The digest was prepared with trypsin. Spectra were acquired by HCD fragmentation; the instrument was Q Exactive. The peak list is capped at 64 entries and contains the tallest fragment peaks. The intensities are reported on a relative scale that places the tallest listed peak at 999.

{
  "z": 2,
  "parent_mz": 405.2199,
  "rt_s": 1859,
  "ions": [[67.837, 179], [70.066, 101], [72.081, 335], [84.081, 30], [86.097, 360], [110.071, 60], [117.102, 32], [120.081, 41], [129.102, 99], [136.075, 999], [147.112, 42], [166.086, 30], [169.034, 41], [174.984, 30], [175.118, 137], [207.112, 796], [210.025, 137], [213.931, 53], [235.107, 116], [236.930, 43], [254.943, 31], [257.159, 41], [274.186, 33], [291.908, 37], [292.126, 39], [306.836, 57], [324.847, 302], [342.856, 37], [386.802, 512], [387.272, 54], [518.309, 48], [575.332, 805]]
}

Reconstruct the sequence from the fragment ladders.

Precursor (2+) at m/z 405.2199: neutral mass 808.425 Da.

y fragments, read from the C-terminus, starting with one water and one proton (19.018):
y1 175.118: +156.100 = R
y2 274.186: +99.068 = V
y3 387.272: +113.086 = L/I
y4 518.309: +131.037 = M
y5 575.332: +57.023 = G
From the last y ion up to MH+: 234.10 = a gap consistent with A + Y, or F + S, or H + P

The b ions, taken from the N-terminus, build up from a proton (1.007):
b2 235.107: +234.100 = a gap consistent with A + Y, or F + S, or H + P
b3 292.126: +57.019 = G

Sequence with mass gaps: [gap 234.100]GMLVR. Read L as L or I.

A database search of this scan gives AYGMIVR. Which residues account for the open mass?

AY weighs 234.100, for the gap of 234.100.
Whole peptide: calculated 808.427 Da, measured 808.425.

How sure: firm, 99%
Assignments: 72.08 [immonium V], 86.10 [immonium L/I], 136.08 [immonium Y], 175.12 [y1], 207.11 [a2], 235.11 [b2], 257.16 [y2-17], 274.19 [y2], 292.13 [b3], 387.27 [y3], 518.31 [y4], 575.33 [y5]